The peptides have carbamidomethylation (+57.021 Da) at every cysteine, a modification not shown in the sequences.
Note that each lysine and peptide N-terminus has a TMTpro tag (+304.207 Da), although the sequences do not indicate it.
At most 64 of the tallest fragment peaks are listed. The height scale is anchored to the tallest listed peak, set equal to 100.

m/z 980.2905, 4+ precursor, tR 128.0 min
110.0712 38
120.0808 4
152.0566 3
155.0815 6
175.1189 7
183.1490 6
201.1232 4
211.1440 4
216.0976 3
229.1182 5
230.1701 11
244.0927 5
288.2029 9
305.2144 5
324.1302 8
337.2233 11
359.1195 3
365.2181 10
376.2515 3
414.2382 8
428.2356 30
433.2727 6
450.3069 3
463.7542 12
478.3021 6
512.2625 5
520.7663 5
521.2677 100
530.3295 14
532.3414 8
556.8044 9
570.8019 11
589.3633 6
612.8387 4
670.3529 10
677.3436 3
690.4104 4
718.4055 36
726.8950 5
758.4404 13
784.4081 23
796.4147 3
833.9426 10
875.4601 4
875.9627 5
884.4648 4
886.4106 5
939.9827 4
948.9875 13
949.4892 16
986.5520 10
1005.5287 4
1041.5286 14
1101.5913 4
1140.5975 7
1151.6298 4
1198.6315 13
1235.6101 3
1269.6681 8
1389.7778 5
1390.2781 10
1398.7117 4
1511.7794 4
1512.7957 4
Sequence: AGVGEHADVPGPIIVEEKLEAPDIDLDLELR, 99%
Mods: only the fixed ones
Formula: C162[13C]14H287N39[15N]4O56
Share of listed intensity explained: 68%
Protein match: Titin (TTN, Q8WZ42)
Observed mass: 3917.133 Da
Order not shown by the fragments: P10-L19, P22-D23, I24-D25, L26-D27, L28-E29
Peak assignments:
mz,ion
110.0712,immonium H
155.0815,internal PG
175.1189,y(1)
183.1490,internal PI-28
201.1232,internal VE-28
211.1440,internal PI
229.1182,internal VE
288.2029,y(2)
305.2144,intact tag
324.1302,internal GEH
365.2181,internal PGPI
376.2515,b(1)
428.2356,b(6)(2+)
433.2727,b(2)
463.7542,b(7)(2+)
478.3021,internal PGPII
512.2625,b(8)-18(2+)
521.2677,b(8)(2+)
530.3295,y(4)
532.3414,b(3)
570.8019,b(9)(2+)
589.3633,b(4)
690.4104,a(5)
718.4055,b(5)
758.4404,y(6)
986.5520,y(8)
1041.5286,b(8)
1140.5975,b(9)
1198.6315,y(10)
1269.6681,y(11)
1389.7778,y(22)(2+)
1390.2781,y(22)(2+) isotope
1398.7117,y(12)

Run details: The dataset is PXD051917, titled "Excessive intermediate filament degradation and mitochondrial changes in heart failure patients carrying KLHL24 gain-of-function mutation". The material is from Homo sapiens. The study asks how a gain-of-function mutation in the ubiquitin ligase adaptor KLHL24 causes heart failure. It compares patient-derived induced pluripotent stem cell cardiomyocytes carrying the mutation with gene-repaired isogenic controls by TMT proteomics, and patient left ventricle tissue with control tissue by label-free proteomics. Digestion of the proteins employed trypsin. For these measurements the instrument was Orbitrap Exploris 480 and fragmentation was done by HCD.